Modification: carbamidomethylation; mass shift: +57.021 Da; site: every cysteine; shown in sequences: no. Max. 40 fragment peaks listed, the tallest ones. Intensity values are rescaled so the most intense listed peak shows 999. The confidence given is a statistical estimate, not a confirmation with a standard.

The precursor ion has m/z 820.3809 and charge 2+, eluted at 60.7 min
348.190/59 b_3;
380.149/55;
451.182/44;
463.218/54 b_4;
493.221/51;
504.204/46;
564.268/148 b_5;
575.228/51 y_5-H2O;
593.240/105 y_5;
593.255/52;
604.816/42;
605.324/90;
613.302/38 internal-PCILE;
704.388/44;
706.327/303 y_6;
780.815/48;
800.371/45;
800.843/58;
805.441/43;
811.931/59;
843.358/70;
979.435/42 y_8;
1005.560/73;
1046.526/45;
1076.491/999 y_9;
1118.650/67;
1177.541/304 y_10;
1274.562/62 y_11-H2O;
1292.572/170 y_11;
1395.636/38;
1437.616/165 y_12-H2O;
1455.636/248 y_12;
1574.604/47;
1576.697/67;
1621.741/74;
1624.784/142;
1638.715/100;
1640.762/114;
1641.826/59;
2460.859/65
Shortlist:
1. AIYDTPCILEDDSK (confidence 0.99)
PTMs: only the fixed ones
Calculated mass: 1638.7447 Da
Precursor error: +1.6 ppm
Explained intensity: 63%
Protein: 26S proteasome non-ATPase regulatory subunit 12 (LOC109091678, A0A8C2IU33)
Measured neutral mass: 1638.747 Da
Stretches of unproven order: A1-I2, C7-I8, E10-K14

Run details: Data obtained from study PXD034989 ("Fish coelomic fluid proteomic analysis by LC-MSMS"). Cleavage enzyme: trypsin. The peptides were measured on timsTOF Pro.